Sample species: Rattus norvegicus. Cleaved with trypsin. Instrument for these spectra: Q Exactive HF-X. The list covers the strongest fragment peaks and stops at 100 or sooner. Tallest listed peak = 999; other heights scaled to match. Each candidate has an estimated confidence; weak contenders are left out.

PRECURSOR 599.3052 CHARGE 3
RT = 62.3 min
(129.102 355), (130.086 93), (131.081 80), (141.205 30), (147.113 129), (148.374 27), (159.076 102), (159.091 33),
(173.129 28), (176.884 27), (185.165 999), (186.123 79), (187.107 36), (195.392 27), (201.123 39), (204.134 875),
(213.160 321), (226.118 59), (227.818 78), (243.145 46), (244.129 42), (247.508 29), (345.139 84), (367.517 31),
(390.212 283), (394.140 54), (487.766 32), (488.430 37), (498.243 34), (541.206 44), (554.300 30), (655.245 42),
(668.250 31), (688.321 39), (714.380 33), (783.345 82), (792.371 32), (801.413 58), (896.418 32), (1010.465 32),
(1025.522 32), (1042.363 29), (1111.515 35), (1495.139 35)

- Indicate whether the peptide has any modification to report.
  Yes. Modification(s): trioxidation on C13.

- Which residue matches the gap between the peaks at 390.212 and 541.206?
  Observed difference: 150.994. Matching residue: cysteine (C) with trioxidation. Residue mass: 150.994.

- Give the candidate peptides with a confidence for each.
  VLSAADKTNIKNC[Trioxidation]WGK [high, 90%]

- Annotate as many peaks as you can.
  y(1)	147.11
y(2)	204.13
y(3)	390.21
y(4)	541.21
y(5)	655.25
y(6)	783.35
y(7)	896.42
y(8)	1010.47
y(9)	1111.52
y(14)++	792.37
b(2)	213.16
y(1)-H2O	129.10
y(1)-NH3	130.09
y(2)-H2O	186.12
y(2)-NH3	187.11
a(2)	185.17
int(SA-CO)	131.08
int(SA)	159.08
int(LS-CO)	173.13
int(LS)	201.12
int(KN)	243.15
int(DK)	244.13
int(SAAD)	345.14
int(KNC[Trioxidation])	394.14
imm W	159.09

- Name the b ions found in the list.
  b2.

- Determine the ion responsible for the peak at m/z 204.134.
  That's y(2) at m/z 204.134, in other words the last 2 residues (GK), charge 1+.

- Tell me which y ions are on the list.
  y1, y2, y3, y4, y5, y6, y7, y8, y9 and y14.